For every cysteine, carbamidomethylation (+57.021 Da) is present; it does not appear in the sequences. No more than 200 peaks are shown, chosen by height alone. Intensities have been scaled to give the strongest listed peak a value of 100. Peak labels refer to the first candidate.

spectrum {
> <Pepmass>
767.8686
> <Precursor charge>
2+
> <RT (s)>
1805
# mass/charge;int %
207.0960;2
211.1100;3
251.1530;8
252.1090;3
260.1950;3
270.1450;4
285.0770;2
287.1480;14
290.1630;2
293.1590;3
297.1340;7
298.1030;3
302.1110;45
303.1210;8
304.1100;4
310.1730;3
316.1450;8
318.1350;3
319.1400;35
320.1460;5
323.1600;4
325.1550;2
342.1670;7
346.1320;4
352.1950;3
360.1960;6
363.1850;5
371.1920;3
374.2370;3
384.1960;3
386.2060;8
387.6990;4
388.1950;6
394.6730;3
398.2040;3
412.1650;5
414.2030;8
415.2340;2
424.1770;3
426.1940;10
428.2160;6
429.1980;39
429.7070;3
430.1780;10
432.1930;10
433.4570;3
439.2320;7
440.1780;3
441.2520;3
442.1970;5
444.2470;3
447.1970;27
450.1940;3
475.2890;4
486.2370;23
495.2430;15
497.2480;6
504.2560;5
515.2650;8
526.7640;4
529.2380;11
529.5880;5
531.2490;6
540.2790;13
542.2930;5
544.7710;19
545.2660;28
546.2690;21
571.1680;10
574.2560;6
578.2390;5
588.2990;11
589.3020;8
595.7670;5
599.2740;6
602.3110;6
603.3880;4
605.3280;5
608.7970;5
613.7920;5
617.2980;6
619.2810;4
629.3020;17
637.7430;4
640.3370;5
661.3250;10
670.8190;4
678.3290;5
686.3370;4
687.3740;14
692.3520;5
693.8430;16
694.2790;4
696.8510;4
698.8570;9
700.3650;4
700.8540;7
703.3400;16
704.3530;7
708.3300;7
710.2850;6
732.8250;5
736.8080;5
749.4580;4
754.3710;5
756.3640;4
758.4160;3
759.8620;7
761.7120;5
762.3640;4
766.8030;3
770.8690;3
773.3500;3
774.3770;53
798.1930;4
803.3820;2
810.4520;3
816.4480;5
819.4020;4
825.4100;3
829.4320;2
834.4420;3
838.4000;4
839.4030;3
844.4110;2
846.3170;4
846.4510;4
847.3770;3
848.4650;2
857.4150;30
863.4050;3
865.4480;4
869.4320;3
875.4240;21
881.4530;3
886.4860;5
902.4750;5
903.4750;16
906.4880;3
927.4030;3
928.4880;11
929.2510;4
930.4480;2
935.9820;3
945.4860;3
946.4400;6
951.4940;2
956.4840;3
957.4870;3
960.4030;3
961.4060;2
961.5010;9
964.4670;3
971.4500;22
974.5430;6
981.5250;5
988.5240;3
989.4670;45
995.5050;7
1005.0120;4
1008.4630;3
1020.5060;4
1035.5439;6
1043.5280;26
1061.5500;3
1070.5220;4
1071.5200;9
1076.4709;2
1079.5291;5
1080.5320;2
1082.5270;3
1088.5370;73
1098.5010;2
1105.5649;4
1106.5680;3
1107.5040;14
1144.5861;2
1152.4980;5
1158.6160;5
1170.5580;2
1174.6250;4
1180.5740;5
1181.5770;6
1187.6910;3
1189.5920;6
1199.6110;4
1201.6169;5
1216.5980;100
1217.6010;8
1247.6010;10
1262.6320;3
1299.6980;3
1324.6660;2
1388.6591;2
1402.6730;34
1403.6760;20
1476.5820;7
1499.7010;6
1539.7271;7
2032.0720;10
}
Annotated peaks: b2 (251.1530), y2-NH3 (302.1110), y2 (319.1400), y2 13C (320.1460), b3 (352.1950), int. ATNV (386.2060), y3-NH3 (430.1780), b4 (439.2320), y3 (447.1970), b9-H2O(2+) (486.2370), b9(2+) (495.2430), y4-NH3 (529.2380), b5 (540.2790), b10(2+) (544.7710), b11(2+) (608.7970), b6 (703.3400), b7-H2O (756.3640), b7 (774.3770), b8-H2O (857.4150), b8 (875.4240), b9-H2O (971.4500), b9 (989.4670), b10-H2O (1070.5220), b10-NH3 (1071.5200), b10 (1088.5370), b11 (1216.5980), b11 13C (1217.6010), b12 (1402.6730), b12 13C (1403.6760)
Interpretation: HLTSTYATNVQWN
How sure: 99%
Elemental formula: C68H99N19O22
Organism: Flavobacterium johnsoniae
Peptide ends: one end was not made by the enzyme
Order taken from the database: H1-L2

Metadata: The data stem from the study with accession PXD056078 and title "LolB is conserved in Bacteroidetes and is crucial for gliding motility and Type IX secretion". Taxon: Flavobacterium johnsoniae. The digest was prepared with trypsin. Instrument for these spectra: timsTOF Pro.